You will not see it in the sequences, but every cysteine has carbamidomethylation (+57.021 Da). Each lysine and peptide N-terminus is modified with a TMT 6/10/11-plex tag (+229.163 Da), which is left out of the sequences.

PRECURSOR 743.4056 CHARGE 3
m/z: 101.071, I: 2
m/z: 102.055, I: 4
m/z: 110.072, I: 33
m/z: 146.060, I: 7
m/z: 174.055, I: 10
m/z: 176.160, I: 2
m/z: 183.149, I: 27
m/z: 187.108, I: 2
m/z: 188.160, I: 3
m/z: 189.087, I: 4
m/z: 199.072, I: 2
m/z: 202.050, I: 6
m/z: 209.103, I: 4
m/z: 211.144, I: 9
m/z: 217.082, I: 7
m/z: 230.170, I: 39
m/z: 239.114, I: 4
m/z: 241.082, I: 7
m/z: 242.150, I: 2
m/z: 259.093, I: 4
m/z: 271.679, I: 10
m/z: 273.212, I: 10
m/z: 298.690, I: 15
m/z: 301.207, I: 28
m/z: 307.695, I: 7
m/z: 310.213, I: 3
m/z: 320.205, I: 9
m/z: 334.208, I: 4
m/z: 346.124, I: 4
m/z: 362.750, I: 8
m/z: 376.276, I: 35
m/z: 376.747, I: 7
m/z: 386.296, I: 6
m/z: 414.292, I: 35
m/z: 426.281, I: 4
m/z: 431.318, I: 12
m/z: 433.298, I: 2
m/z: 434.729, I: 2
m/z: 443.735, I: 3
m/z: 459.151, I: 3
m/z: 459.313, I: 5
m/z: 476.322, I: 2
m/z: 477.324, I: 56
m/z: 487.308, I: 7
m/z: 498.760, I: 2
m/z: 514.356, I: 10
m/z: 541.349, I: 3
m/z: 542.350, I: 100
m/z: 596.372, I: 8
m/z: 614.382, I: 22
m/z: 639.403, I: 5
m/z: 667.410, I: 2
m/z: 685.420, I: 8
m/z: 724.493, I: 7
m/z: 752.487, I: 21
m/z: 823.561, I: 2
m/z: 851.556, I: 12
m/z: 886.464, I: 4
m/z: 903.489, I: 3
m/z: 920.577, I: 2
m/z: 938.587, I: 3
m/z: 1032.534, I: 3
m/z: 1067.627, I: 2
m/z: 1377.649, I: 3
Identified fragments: 376.276 (y1) | 477.324 (y2) | 614.382 (y3) | 307.695 (y3++) | 685.420 (y4) | 903.489 (y5) | 1032.534 (y6) | 1377.649 (y9) | 301.207 (b1) | 414.292 (b2) | 542.350 (b3) | 639.403 (b4) | 752.487 (b5) | 851.556 (b6) | 938.587 (b7) | 1067.627 (b8) | 459.313 (y2-H2O) | 596.372 (y3-H2O) | 298.690 (y3-H2O++) | 667.410 (y4-H2O) | 334.208 (y4-H2O++) | 886.464 (y5-NH3) | 443.735 (y5-NH3++) | 920.577 (b7-H2O) | 273.212 (a1) | 386.296 (a2) | 514.356 (a3) | 724.493 (a5) | 823.561 (a6) | 183.149 (internal PI-CO) | 187.108 (internal VS) | 189.087 (internal SE-CO) | 199.072 (internal SE-H2O) | 209.103 (internal AH) | 211.144 (internal PI) | 217.082 (internal SE) | 239.114 (internal HT) | 241.082 (internal EE-H2O) | 242.150 (internal LQ) | 259.093 (internal EE) | 310.213 (internal PIV) | 346.124 (internal SEE) | 101.071 (Q immonium) | 102.055 (E immonium) | 110.072 (H immonium) | 230.170 (cleaved tag)
Possible identities: {"ALQPIVSEEEW[Dioxidation]AHTK": "90%"}
Chemical formula: C94[13C]8H160N22[15N]2O31
Calculated mass: 2227.1890 Da
Mass error: +2.7 ppm
Cleavages seen: 14 of 14
Organism: Mus musculus
Residues the ladder does not order: none

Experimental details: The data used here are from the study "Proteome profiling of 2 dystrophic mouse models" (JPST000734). Sample origin: Mus musculus. Recorded for this sample: strain: C57BL/6 background; material: tibialis anterior muscle; health: mixed: healthy and Duchenne muscular dystrophy models; time: 80 weeks of age; multiplexed genotypes: wild type, mdx, mdx52 (3 mice each); fraction: IEF fraction 72. Protein cleavage by trypsin. Acquisition: HCD on Q Exactive.